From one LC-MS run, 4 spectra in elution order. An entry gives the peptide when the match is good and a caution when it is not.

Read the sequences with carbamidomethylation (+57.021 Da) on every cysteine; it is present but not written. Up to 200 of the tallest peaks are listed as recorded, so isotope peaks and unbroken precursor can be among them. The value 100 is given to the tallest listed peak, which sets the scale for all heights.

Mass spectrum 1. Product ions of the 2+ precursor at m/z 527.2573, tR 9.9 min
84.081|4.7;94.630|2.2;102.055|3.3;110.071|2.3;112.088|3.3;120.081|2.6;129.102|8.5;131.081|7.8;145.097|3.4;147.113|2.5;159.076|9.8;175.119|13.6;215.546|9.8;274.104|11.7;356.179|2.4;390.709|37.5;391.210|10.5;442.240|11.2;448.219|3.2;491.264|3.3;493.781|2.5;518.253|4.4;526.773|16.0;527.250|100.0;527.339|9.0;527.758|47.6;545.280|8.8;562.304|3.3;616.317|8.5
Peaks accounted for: y1 at 175.119, y5 at 562.304, y7²⁺ at 390.709, y8²⁺ at 448.219, b2 at 159.076, b3 at 274.104, y5-NH3 at 545.280, y6-NH3 at 616.317, a2 at 131.081, precursor-H2O²⁺ at 518.253, Imm-R-NH3 at 112.088, Imm-F at 120.081, y7²⁺ isotope at 391.210
First choice: SADFAGSSRR
How sure: moderate, 80%

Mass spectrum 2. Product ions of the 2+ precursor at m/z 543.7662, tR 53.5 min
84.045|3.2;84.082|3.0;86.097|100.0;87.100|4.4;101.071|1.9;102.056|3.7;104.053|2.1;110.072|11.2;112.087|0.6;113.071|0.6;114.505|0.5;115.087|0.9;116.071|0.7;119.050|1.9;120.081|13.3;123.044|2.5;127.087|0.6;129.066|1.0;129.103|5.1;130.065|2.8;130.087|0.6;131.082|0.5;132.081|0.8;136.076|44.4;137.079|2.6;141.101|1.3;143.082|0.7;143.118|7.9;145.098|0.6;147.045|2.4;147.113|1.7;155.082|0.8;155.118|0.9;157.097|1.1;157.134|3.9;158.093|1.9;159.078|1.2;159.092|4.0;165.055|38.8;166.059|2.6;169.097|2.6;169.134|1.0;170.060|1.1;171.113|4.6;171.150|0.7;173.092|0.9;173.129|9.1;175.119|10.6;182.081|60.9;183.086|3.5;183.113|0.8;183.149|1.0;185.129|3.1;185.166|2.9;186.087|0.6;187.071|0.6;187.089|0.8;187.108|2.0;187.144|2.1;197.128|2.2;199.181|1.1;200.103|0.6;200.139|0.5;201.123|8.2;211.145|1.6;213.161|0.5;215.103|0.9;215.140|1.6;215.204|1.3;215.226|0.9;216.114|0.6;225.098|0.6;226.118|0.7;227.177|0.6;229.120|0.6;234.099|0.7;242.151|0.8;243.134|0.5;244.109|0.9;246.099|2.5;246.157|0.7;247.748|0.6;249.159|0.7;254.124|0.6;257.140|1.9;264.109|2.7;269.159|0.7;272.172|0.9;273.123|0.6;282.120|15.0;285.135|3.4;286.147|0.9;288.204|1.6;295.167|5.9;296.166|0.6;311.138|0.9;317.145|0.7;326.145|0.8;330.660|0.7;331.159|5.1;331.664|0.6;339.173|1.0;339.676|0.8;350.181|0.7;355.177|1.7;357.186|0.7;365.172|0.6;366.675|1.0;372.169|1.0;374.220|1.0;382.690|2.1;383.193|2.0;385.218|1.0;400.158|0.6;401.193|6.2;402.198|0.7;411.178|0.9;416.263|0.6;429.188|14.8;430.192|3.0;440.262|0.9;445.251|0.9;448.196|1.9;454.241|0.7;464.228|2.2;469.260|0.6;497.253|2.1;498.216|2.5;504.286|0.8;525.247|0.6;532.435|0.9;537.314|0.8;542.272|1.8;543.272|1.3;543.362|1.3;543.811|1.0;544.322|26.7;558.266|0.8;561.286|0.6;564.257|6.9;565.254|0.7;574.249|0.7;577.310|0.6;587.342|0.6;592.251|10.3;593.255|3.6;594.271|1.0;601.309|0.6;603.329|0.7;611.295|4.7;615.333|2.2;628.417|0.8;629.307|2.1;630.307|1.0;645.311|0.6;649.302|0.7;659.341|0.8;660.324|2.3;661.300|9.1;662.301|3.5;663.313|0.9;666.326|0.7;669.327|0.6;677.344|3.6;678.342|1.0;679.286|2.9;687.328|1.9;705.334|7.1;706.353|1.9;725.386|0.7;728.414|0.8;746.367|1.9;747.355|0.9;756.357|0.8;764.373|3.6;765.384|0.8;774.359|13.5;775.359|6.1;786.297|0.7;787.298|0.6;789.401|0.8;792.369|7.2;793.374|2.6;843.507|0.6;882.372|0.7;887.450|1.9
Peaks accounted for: none
First choice: unknown

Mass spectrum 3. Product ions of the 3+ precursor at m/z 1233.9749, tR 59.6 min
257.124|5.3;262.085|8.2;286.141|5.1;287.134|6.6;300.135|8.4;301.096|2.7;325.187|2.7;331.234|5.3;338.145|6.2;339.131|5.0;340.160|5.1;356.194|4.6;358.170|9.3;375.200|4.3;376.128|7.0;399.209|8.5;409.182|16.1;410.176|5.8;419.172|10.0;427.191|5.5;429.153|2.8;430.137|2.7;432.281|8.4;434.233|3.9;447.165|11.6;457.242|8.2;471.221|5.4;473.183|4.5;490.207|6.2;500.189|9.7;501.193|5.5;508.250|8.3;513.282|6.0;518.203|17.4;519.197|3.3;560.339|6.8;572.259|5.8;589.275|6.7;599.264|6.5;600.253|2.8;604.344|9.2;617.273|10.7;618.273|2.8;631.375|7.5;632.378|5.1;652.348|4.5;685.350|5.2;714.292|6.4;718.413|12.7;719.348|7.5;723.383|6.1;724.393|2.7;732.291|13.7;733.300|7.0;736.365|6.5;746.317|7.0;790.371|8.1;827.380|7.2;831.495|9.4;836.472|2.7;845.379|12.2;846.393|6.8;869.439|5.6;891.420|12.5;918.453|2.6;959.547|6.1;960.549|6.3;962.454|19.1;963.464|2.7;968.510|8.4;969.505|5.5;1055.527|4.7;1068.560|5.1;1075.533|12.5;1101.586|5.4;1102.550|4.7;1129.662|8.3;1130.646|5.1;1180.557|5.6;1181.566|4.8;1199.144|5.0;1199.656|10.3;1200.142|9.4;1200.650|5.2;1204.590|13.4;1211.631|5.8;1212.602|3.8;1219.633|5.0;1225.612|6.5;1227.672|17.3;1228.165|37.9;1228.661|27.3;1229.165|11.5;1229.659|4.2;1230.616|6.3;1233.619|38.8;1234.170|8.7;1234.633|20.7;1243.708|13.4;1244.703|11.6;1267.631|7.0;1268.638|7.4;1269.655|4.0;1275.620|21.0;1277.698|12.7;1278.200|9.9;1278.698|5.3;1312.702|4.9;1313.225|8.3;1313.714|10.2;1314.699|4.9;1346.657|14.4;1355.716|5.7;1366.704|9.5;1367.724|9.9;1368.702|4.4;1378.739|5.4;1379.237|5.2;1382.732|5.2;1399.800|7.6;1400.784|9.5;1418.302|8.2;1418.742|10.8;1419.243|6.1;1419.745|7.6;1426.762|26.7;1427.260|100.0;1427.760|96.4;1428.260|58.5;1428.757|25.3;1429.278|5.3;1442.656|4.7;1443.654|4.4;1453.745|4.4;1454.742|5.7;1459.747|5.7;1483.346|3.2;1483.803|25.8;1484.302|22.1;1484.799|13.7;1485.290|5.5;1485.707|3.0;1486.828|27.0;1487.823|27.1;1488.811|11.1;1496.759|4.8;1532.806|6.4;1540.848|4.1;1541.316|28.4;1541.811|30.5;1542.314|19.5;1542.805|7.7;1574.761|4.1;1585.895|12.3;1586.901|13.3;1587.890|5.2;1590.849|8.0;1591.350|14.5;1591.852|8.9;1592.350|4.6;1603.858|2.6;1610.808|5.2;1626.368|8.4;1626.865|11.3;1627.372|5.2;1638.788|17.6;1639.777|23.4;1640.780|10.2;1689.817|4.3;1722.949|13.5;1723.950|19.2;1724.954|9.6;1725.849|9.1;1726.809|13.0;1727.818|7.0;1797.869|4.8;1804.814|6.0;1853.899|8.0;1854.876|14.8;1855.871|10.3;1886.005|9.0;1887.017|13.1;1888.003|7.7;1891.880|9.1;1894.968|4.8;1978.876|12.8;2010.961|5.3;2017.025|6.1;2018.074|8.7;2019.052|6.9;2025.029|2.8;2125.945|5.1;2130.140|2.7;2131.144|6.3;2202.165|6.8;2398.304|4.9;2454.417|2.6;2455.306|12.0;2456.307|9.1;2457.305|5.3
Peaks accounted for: none
First choice: unknown
Part of the spectrum fits: TAGLFSSDDDLAAELATAAESAGER/2 at m/z 1234.58, with y8 at 790.371, y9 at 891.420, y10 at 962.454, y11 at 1075.533, y13 at 1275.620, y14 at 1346.657, y15 at 1459.747, y16 at 1574.761, y18 at 1804.814, y20 at 1978.876, y21 at 2125.945

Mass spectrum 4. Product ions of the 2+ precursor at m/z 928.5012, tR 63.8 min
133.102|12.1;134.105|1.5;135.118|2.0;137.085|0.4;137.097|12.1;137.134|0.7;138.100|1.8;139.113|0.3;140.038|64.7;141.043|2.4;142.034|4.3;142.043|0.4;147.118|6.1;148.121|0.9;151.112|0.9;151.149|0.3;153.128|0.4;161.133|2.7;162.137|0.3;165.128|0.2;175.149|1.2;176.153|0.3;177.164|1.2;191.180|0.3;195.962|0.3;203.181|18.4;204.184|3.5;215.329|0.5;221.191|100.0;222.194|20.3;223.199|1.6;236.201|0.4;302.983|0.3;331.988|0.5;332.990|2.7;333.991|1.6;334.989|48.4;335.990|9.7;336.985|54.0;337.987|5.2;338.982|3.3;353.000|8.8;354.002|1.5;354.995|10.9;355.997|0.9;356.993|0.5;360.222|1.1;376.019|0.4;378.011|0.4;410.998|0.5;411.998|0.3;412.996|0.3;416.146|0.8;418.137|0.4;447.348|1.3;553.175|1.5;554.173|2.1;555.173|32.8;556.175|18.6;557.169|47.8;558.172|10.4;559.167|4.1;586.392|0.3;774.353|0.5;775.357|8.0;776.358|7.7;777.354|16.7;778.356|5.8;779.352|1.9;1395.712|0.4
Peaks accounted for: none
First choice: no reliable match

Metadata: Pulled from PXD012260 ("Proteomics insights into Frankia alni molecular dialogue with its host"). Organism(s): Frankia alni ACN14a. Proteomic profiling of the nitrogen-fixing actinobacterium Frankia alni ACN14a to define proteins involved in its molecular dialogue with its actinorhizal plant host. Sample conditions: strain: ACN14a. The protein sample was treated with trypsin for digestion. Data acquired on Q Exactive.